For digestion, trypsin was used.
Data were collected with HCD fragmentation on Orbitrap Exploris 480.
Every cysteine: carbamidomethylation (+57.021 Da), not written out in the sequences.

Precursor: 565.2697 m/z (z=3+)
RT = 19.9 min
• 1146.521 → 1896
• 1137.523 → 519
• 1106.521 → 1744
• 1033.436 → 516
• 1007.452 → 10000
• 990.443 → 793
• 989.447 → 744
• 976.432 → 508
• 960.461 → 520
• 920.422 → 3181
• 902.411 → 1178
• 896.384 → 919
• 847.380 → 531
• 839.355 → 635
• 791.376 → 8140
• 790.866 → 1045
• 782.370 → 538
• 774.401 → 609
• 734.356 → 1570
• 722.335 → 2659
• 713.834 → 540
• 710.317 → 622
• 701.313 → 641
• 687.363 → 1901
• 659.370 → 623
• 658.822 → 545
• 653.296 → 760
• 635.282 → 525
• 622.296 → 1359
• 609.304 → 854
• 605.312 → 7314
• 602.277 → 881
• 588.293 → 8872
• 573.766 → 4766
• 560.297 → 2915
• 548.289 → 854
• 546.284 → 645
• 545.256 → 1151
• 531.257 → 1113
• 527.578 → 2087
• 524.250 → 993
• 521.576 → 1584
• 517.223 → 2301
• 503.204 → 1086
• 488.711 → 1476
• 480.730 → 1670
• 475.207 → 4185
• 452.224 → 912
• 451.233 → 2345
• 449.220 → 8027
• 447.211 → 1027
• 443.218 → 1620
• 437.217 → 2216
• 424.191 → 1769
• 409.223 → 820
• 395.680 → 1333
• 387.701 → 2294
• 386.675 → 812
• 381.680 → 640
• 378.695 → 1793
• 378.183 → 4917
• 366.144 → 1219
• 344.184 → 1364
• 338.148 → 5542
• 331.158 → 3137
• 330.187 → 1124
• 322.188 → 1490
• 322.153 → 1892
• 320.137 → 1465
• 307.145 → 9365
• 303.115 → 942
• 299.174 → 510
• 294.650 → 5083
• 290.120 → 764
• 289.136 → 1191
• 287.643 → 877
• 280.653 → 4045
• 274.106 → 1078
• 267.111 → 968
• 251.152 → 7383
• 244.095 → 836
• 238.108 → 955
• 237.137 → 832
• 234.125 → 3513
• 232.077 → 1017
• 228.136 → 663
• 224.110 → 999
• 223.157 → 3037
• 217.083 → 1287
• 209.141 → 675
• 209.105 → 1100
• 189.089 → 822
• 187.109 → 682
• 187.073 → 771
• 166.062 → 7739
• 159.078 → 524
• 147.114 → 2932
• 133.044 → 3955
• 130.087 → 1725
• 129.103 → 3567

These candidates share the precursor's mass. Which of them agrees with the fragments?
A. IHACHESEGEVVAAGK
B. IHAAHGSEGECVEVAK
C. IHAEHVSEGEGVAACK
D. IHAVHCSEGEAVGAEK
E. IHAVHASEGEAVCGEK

C, namely IHAEHVSEGEGVAACK. b and y ions with a match: 6 for A, 6 for B, 30 for C, 5 for D and 5 for E.

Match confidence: 99%
Fragment ions: y1-H2O (129.103) | y1-NH3 (130.087) | imm(C(cam)) (133.044) | y1 (147.114) | int EG-CO (159.078) | int EG (187.073) | int VS (187.109) | int SE-CO (189.089) | int HA (209.105) | int HV-CO (209.141) | int SE (217.083) | a2 (223.157) | int GVA (228.136) | int AC (232.077) | int HV (237.137) | int GEG (244.095) | b2 (251.152) | int EH (267.111) | int SEG (274.106) | y2-H2O (289.136) | y2-NH3 (290.120) | b5 2+ (294.650) | int GVAA (299.174) | int AAC (303.115) | y2 (307.145) | int HAE-H2O (320.137) | b3 (322.188) | int HAE (338.148) | b6 2+ (344.184) | y3 (378.183) | b7-H2O 2+ (378.695) | b7 2+ (387.701) | int AEHV (437.217) | b8-H2O 2+ (443.218) | y4 (449.220) | b4 (451.233) | b8 2+ (452.224) | int HAEH (475.207) | b9 2+ (480.730) | y15 3+ (527.578) | b10 2+ (545.256) | y5 (548.289) | a5 (560.297) | b11 2+ (573.766) | b5 (588.293) | y6 (605.312) | y12 2+ (622.296) | b13 2+ (658.822) | a6 (659.370) | b6 (687.363) | y14 2+ (722.335) | y7 (734.356) | b7 (774.401) | y15 2+ (790.866) | y8 (791.376) | y9-H2O (902.411) | y9 (920.422) | b9 (960.461) | y10-H2O (989.447) | y10-H2O iso1 (990.443) | y10 (1007.452) | y11 (1106.521) | b11 (1146.521)